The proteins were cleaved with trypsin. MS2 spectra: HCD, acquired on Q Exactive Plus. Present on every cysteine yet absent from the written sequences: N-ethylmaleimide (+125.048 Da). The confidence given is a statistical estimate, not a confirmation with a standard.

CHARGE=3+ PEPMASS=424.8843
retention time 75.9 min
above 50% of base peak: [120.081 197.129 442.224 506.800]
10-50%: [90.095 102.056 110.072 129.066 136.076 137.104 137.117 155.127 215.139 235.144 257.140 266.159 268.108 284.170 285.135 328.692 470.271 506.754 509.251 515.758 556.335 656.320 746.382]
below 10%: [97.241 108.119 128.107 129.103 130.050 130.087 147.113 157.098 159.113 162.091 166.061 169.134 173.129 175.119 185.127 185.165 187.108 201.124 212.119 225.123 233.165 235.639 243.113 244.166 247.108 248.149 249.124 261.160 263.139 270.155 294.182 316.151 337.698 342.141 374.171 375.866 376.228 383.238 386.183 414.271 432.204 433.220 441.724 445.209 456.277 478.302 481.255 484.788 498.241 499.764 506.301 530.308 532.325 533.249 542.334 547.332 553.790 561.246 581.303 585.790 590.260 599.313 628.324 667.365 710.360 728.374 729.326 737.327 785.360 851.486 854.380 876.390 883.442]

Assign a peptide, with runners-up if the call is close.
EIFHFESVEK[Label:13C(6)15N(2)]
Estimated confidence: 99%

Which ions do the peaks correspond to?
155.127 (y1), 284.170 (y2), 383.238 (y3), 470.271 (y4), 235.639 (y4^2+), 599.313 (y5), 746.382 (y6), 883.442 (y7), 442.224 (y7^2+), 515.758 (y8^2+), 137.117 (y1-18), 266.159 (y2-18), 581.303 (y5-18), 728.374 (y6-18), 433.220 (y7-18^2+), 506.754 (y8-18^2+), 225.123 (b2-18), 509.251 (b4-18), 656.320 (b5-18), 785.360 (b6-18), 102.056 (a1), 215.139 (a2), 316.151 (internal-ESV), 432.204 (internal-FHF), 561.246 (internal-FHFE), 110.072 (imm H), 120.081 (imm F)

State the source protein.
Misexpression suppressor of ras 6, isoform B (MESR6, M9PI97), residues 300 to 309.